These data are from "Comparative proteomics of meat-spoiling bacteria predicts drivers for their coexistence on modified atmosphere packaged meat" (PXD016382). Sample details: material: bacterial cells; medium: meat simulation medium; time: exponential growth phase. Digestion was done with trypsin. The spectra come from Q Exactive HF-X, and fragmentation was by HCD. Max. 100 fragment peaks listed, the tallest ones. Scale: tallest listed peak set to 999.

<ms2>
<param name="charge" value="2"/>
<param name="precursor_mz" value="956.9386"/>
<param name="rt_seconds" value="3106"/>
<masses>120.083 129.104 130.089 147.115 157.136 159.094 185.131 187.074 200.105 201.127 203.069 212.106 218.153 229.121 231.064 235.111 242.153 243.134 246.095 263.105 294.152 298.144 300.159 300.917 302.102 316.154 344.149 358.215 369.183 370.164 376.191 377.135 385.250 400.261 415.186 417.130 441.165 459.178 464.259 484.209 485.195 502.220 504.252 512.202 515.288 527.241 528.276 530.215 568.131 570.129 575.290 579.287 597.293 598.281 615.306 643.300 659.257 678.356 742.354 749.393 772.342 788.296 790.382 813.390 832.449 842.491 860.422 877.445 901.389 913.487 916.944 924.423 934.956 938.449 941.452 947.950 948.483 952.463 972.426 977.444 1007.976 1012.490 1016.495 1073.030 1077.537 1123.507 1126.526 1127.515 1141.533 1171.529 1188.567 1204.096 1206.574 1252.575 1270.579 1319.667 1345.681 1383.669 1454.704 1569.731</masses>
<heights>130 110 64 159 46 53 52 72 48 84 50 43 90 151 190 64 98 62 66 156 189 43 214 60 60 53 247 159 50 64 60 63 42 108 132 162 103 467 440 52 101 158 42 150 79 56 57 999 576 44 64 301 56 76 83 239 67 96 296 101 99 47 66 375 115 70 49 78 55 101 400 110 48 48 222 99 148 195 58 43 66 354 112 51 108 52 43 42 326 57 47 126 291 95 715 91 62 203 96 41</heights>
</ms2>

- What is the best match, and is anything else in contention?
  DDLDAIEEAQAYDGLM[Oxidation]K
ID confidence: very high, 99%

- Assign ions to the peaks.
  y1 = 147.115; y2 = 294.152; y4 = 464.259; y5 = 579.287; y6 = 742.354; y7 = 813.390; y8 = 941.452; y9 = 1012.490; y10 = 1141.533; y11 = 1270.579; y12 = 1383.669; y13 = 1454.704; y14 = 1569.731; b2 = 231.064; b3 = 344.149; b4 = 459.178; b5 = 530.215; b6 = 643.300; b7 = 772.342; b8 = 901.389; b9 = 972.426; b11 = 1171.529; y1-H2O = 129.104; y1-NH3 = 130.089; y4-CH4SO = 400.261; y5-CH4SO = 515.288; y6-CH4SO = 678.356; y7-CH4SO = 749.393; y8-NH3 = 924.423; y10-CH4SO = 1077.537; y11-CH4SO = 1206.574; y11-H2O = 1252.575; y12-CH4SO = 1319.667; b4-H2O = 441.165; b5-H2O = 512.202; a2 = 203.069; a3 = 316.154; a5 = 502.220; a6 = 615.306; int AI-CO = 157.136; int AI = 185.131; int DA = 187.074; int AQ = 200.105; int DL-CO = 201.127; int DL = 229.121; int AY = 235.111; int LDA = 300.159; int DLDA = 415.186